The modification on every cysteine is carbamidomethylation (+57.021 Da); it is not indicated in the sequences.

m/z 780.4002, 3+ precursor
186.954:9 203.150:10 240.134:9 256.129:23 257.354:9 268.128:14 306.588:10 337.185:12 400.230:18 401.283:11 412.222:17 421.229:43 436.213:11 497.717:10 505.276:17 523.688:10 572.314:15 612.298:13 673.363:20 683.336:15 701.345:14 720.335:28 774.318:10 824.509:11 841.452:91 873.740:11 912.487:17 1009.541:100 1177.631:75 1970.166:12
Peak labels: 240.134 (int APA), 256.129 (b3-H2O), 337.185 (y7++), 400.230 (y4), 412.222 (y9-H2O++), 421.229 (y9++), 505.276 (y11++), 572.314 (y6), 612.298 (b7-H2O), 673.363 (y7), 841.452 (y9), 912.487 (y10), 1009.541 (y11), 1177.631 (y13)
Peptide: SSVPSTATTAASTPAPAPATTAPAGR
Confidence in the match: 0.90
Share of listed intensity explained: 71%; Bond coverage: 7 of 25; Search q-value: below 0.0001; From protein: Uncharacterized protein (CTHT_0009840, G0S0F5); Neutral mass: 2338.179 Da; Stretches of unproven order: S1-T13, P14-A15, P18-A19, T21-A22, P23-R26

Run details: Species sampled: Thermochaetoides thermophila. Experimental condition: material: purified mitochondrial complex I. Proteins were cut into peptides with trypsin. Acquisition: HCD on Orbitrap Fusion Lumos.